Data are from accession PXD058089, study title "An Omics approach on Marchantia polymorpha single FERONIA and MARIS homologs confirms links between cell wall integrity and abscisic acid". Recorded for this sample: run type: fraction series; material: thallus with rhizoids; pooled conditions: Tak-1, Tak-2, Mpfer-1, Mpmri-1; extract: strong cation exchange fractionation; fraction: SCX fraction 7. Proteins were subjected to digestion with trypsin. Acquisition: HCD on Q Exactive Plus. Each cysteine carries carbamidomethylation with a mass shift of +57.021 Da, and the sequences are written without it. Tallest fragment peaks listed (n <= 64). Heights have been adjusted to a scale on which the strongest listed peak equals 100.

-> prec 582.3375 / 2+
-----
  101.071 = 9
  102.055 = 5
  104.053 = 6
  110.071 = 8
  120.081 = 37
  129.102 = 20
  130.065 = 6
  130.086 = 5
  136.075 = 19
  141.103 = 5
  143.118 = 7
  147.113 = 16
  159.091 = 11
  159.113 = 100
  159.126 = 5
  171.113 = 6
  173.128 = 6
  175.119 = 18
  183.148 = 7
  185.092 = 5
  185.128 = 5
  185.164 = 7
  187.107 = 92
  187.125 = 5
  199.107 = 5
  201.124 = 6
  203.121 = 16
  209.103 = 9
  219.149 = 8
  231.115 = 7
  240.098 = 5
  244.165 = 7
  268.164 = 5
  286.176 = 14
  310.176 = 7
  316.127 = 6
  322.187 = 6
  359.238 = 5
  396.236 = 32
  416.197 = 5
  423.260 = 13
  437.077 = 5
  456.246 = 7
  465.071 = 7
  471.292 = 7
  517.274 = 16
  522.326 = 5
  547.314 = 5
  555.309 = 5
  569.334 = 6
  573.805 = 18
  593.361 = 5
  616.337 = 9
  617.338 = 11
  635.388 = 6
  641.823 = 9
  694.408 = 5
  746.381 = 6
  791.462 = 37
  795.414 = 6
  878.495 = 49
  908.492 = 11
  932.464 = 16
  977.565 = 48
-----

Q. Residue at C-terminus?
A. Lysine, K.

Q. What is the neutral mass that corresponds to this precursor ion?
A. Computed: 1162.660 Da. Method: (m/z − 1.00728) × 2.

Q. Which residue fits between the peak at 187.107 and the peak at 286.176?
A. With a residue mass of 99.068, valine (V) matches the gap of 99.069.

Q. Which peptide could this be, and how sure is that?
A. SVVSPTAVLYK
Confidence: 0.99

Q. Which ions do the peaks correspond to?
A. 129.102 = y1-H2O, 130.086 = y1-NH3, 136.075 = immonium Y, 143.118 = int. AV-CO, 147.113 = y1, 159.113 = a2, 171.113 = int. AV, 185.092 = int. SP, 187.107 = b2, 199.107 = int. PT, 268.164 = b3-H2O, 286.176 = b3, 310.176 = y2, 396.236 = y7++, 423.260 = y3, 522.326 = y4, 593.361 = y5, 694.408 = y6, 791.462 = y7, 878.495 = y8, 977.565 = y9

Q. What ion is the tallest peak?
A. The ion a2 gives the peak at m/z 159.113; it corresponds to the first 2 residues (SV), charge 1+, minus CO.

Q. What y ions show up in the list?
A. y1, y2, y3, y4, y5, y6, y7, y8 and y9.

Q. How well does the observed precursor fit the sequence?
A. Expected m/z 582.3372; deviation +0.6 ppm.